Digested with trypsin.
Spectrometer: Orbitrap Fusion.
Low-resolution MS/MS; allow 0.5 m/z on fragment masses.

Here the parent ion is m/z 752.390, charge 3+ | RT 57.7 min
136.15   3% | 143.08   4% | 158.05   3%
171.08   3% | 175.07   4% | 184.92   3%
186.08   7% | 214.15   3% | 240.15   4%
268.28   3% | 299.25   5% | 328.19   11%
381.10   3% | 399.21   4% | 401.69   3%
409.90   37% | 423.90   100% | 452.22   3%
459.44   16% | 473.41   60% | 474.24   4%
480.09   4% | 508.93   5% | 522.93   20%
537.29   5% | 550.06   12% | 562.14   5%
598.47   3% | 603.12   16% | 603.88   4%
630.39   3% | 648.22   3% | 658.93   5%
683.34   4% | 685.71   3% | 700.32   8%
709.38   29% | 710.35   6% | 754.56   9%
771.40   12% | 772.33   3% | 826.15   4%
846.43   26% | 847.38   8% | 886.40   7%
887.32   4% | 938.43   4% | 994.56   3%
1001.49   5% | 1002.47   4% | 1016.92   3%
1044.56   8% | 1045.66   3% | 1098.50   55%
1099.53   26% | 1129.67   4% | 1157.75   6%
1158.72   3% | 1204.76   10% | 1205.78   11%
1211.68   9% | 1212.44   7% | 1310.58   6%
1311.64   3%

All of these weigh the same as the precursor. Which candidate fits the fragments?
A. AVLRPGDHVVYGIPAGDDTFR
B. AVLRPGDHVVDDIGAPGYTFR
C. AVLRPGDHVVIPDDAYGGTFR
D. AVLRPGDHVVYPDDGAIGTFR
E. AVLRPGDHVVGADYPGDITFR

Answer: C

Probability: 99%
What each peak is: immonium Y 136.15 | a2 143.08 | y1-NH3 158.05 | b2 171.08 | y1 175.07 | b8 2+ 423.90 | b9 2+ 473.41 | b10 2+ 522.93 | y10 2+ 550.06 | y6-NH3 683.34 | y6 700.32 | b7 709.38 | b7 isotope 710.35 | y7 771.40 | y7 isotope 772.33 | b8 846.43 | b8 isotope 847.38 | y8 886.40 | y8 isotope 887.32 | y9 1001.49 | y9 isotope 1002.47 | b10 1044.56 | b10 isotope 1045.66 | y10 1098.50 | y10 isotope 1099.53 | b11 1157.75 | b11 isotope 1158.72 | y11 1211.68 | y12 1310.58 | y12 isotope 1311.64